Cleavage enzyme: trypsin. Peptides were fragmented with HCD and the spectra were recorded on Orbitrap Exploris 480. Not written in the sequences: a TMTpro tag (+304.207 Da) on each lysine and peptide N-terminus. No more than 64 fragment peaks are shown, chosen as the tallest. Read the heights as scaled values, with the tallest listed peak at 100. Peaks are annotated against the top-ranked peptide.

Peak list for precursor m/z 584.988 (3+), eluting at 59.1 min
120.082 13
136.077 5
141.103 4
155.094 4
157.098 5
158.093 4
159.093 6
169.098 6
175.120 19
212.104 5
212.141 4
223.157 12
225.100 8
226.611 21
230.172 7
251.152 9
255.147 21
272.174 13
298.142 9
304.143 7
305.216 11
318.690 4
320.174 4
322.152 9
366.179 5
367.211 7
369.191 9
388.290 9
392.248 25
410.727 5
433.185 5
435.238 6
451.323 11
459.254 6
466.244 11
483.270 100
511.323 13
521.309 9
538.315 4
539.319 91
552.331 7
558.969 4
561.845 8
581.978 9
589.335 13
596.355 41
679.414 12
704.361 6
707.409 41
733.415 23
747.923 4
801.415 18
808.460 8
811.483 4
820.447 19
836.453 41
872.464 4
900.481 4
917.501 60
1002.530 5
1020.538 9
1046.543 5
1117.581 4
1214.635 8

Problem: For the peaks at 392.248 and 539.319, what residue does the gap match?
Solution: The gap comes to 147.071. The residue that fits is phenylalanine (F), residue mass 147.068.

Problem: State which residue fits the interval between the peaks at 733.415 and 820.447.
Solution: The peaks are 87.032 apart, matching serine (S) with residue mass 87.032.

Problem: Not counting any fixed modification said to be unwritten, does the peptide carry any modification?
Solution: Negative.

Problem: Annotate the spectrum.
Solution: 175.120 (y1 +R) | 272.174 (y2 +P) | 483.270 (y4 +PN) | 596.355 (y5 +L) | 733.415 (y6 +H) | 367.211 (y6(2+)) | 820.447 (y7 +S) | 410.727 (y7(2+)) | 917.501 (y8 +P) | 459.254 (y8(2+)) | 1046.543 (y9 +E) | 1117.581 (y10 +A) | 1214.635 (y11 +P) | 392.248 (b1 +S) | 539.319 (b2 +F) | 707.409 (b4 +PA) | 836.453 (b5 +E) | 1020.538 (b7 +PS) | 158.093 (y1-17) | 255.147 (y2-17) | 369.191 (y3-17) | 466.244 (y4-17) | 900.481 (y8-17) | 521.309 (b2-18) | 1002.530 (b7-18) | 511.323 (a2) | 679.414 (a4) | 808.460 (a5) | 141.103 (internal PA-28) | 169.098 (internal PA) | 212.104 (internal PN) | 223.157 (internal HL-28) | 225.100 (internal SH) | 251.152 (internal HL) | 298.142 (internal PAE) | 304.143 (internal PSH-18) | 322.152 (internal PSH) | 435.238 (internal PSHL) | 120.082 (immonium F) | 305.216 (intact tag)

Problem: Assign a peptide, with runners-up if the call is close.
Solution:
  SFPAEPSHLPNPR, probability 99%